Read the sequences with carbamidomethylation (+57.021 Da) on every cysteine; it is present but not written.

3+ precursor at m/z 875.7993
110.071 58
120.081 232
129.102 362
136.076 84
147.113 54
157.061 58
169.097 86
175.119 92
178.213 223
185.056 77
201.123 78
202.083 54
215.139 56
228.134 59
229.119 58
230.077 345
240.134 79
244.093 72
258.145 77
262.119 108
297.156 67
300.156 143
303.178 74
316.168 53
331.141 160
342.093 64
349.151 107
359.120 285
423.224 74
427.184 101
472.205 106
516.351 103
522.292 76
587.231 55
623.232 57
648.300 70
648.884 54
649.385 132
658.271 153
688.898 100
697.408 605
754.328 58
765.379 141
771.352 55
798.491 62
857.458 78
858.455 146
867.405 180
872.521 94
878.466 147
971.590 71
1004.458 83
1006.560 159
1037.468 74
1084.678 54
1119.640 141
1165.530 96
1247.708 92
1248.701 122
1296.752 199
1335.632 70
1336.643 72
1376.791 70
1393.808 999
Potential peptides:
- NN[Deamidated]EIDAIFNSIPPDIVNEIKLQK [60%]
- N[Deamidated]NEIDAIFNSIPPDIVNEIKLQK [40%]
Ions assigned for the leading candidate: 1393.808 -> y12, 697.408 -> y12(2+), 129.102 -> y1-H2O, 230.077 -> b2, 359.120 -> b3, 120.081 -> imm. F, 1296.752 -> y11, 331.141 -> int FNS-H2O, 658.271 -> b6, 300.156 -> int IDA, 262.119 -> int FN, 349.151 -> int FNS, 472.205 -> b4, 516.351 -> y4, 688.898 -> y12-NH3(2+), 872.521 -> y7, 201.123 -> int SI, 258.145 -> y2-NH3, 522.292 -> int PPDIV, 423.224 -> int IPPD, 244.093 -> int NE, 971.590 -> y8, 1376.791 -> y12-NH3, 342.093 -> b3-NH3, 754.328 -> b7-NH3, 229.119 -> int ID, 587.231 -> b5, 771.352 -> b7, 147.113 -> y1, 648.884 -> y11(2+), 1084.678 -> y9, 202.083 -> a2

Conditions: The sample under study is from Borreliella burgdorferi. Recorded for this sample: run type: fraction series; strain: B31-5A4; extract: total proteome, high pH reversed-phase fractionation; fraction: fraction 7.